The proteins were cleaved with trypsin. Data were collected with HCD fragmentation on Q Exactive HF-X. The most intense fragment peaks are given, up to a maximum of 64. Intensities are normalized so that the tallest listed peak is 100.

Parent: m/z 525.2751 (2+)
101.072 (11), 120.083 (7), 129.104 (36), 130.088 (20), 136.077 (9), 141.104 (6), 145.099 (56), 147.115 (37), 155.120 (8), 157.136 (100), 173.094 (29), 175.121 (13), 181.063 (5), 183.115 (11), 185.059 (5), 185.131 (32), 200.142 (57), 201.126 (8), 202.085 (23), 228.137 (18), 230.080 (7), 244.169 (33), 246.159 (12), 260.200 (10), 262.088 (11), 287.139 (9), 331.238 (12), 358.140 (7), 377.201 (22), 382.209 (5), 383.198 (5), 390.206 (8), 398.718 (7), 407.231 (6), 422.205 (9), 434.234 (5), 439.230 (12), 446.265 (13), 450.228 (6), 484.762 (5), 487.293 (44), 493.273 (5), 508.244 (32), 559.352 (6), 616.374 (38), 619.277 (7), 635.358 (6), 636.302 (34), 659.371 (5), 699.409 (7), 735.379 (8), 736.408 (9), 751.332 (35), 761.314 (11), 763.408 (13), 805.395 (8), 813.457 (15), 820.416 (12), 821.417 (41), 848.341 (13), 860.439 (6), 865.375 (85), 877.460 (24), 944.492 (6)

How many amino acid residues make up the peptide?
Peptide length = 10 residues.

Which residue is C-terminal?
Lysine, written K.

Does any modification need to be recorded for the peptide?
Yes. Modification list: oxidation on M4.

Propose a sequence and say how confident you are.
1. TANM(ox)GIDALK	very strong, 99%

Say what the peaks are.
145.099 → a2
616.374 → y6
147.115 → y1
129.104 → y1-H2O
173.094 → b2
877.460 → y8
130.088 → y1-NH3
813.457 → y8-CH4SO
446.265 → y4
763.408 → y7
439.230 → y8 2+
331.238 → y3
260.200 → y2
287.139 → b3
699.409 → y7-CH4SO
559.352 → y5
407.231 → y8-CH4SO 2+
493.273 → prec-CH4SO 2+
382.209 → y7 2+
Likely co-fragmented peptide: ALNDQMMAR, 2+, precursor 525.25. Ions: y1 175.121, b2 185.131, y2 246.159, y3 377.201, y4 508.244, y5 636.302, y6 751.332, y7 865.375